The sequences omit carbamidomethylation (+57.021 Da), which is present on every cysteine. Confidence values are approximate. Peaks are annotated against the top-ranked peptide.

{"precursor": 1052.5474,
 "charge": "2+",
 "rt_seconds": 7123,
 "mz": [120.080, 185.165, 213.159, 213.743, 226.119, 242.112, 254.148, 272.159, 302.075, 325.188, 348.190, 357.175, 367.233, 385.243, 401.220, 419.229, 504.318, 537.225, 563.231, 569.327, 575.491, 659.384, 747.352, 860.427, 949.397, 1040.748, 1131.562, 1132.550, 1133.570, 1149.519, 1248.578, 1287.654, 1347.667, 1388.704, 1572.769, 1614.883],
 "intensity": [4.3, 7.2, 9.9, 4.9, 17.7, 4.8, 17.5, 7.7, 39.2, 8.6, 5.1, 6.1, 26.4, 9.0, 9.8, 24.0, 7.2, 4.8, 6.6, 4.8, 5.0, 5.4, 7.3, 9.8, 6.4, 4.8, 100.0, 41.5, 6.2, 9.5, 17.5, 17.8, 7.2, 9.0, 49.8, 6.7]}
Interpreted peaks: immonium F = 120.080 | b3-H2O = 254.148 | b3 = 272.159 | internal PQV = 325.188 | internal SLF = 348.190 | b4-H2O = 367.233 | b4 = 385.243 | y5 = 563.231 | y7 = 747.352 | y16(2+) = 860.427 | y9 = 949.397 | y11 = 1149.519 | y12 = 1248.578 | y13 = 1347.667 | y15 = 1572.769
First choice: AISLFPQVVSLSDAIEDDGK
Assignment confidence: 90%
Mods: none; Molecular formula: C93H150N22O33; Precursor mass error: +3.2 ppm; Matched intensity: 36%; Cleavages seen: 9 of 19; Observed mass: 2103.080 Da

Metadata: Taxon: Arabidopsis thaliana. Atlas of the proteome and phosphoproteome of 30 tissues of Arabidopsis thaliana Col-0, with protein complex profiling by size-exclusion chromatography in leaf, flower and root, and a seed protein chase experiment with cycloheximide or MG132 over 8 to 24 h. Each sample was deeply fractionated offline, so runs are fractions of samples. Cleaved with trypsin. Mass spectrometer: Q Exactive HF. Fragmentation method: HCD.